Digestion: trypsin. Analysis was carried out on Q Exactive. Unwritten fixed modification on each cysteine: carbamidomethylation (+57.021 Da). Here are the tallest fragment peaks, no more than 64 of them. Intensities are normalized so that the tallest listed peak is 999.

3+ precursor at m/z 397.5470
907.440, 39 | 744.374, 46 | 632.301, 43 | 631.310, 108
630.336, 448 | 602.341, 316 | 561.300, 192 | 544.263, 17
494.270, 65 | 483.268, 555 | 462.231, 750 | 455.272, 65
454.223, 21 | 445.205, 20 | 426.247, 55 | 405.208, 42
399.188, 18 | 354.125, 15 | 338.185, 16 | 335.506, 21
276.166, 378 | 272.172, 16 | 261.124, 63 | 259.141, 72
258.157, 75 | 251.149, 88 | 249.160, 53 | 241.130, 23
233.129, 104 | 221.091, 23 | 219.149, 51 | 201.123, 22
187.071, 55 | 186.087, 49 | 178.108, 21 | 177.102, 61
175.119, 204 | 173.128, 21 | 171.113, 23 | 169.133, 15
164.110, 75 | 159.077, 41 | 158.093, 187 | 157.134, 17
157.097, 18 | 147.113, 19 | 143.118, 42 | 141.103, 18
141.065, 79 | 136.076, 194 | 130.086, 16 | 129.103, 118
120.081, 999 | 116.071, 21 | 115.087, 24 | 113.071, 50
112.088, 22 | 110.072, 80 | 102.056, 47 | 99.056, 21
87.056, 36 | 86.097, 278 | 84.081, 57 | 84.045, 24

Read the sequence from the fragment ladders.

The neutral mass is 1189.619 Da for the 3+ precursor at m/z 397.5470.

Beginning at water plus a proton (19.018), read the y ions from the C-terminus:
y1 175.119: +156.101 = R
y2 276.166: +101.047 = T
y3 405.208: +129.042 = E
y4 462.231: +57.023 = G
y5 561.300: +99.069 = V
Whole peptide (MH+) minus the last y ion: 629.33 = residues not identified by this step

Reading the b ions from the N-terminus, with a proton (1.007) as the start:
b2 258.157: +257.150 = tentatively E + K, or R + T, order unknown
b4 426.247: +168.090 = tentatively A + P, order unknown
b5 483.268: +57.021 = G
b6 630.336: +147.068 = F

Together the steps give [257.150][168.090]GFVGETR, with each open stretch written as its mass.

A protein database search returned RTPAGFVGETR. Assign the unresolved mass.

- RT: calculated 257.149, observed 257.150
- PA: calculated 168.090, observed 168.090
Calculated mass 1189.620 Da; observed 1189.619 Da.

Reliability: confident, 99%
Fragment assignments:
ion	m/z
immonium E-H2O	84.045
immonium E	102.056
immonium R-NH3	112.088
immonium F	120.081
int. VG-CO	129.103
int. VG	157.097
y1-NH3	158.093
int. GE-CO	159.077
y1	175.119
b3++	178.108
int. GE	187.071
b2-NH3	241.130
b2	258.157
y2-NH3	259.141
y2	276.166
b3-NH3	338.185
y3	405.208
b4	426.247
y4-NH3	445.205
a5	455.272
y4	462.231
b5	483.268
y5	561.300
a6	602.341
b6	630.336